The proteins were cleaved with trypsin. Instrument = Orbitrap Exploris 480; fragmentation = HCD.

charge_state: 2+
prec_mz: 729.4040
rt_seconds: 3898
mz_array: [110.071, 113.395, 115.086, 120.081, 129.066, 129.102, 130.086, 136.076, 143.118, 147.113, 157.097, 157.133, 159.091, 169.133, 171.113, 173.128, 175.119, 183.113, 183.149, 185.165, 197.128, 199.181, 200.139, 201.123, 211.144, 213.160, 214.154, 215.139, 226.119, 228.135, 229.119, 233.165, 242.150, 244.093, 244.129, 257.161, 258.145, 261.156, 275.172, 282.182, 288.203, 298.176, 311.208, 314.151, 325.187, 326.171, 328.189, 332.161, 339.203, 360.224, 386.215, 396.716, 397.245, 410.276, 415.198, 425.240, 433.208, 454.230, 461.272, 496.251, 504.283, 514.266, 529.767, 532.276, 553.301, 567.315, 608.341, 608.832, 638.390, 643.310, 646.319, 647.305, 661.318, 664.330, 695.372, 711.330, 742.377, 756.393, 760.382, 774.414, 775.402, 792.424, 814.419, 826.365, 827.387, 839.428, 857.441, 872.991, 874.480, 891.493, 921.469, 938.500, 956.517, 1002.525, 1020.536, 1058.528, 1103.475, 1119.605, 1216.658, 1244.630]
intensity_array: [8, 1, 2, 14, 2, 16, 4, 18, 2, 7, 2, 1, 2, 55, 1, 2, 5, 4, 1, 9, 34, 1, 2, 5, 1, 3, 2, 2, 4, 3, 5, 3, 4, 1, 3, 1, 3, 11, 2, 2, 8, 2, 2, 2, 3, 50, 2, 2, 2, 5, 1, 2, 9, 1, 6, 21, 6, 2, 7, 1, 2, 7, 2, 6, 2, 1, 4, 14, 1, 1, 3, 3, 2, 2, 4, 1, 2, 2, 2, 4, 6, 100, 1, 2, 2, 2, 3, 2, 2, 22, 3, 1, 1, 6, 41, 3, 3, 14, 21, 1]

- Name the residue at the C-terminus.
  Lysine, i.e. K.

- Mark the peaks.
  {"120.081": "immonium F", "129.066": "b2", "129.102": "y1-H2O", "130.086": "y1-NH3", "143.118": "int. GI-CO", "147.113": "y1", "169.133": "int. PV-CO", "171.113": "int. GI", "173.128": "int. TV-CO", "183.113": "int. TV-H2O", "183.149": "int. IP-CO", "197.128": "int. PV", "201.123": "int. TV", "211.144": "int. IP", "214.154": "a3", "229.119": "int. VE", "242.150": "b3", "244.129": "y2-NH3", "261.156": "y2", "311.208": "a4", "314.151": "int. PSF-H2O", "326.171": "int. PVE", "328.189": "int. VEV", "332.161": "int. PSF", "339.203": "b4", "360.224": "y3", "396.716": "y7++", "425.240": "int. PVEV", "433.208": "int. PSFT", "461.272": "y4", "532.276": "int. PSFTV", "567.315": "b6", "608.341": "y5", "608.832": "y11++", "646.319": "int. PSFTVN", "695.372": "y6", "774.414": "y7-H2O", "775.402": "y7-NH3", "792.424": "y7", "891.493": "y8", "1002.525": "y9-H2O", "1020.536": "y9", "1119.605": "y10", "1216.658": "y11"}

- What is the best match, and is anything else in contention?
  {"AGIPVEVPSFTVNK": "99%"}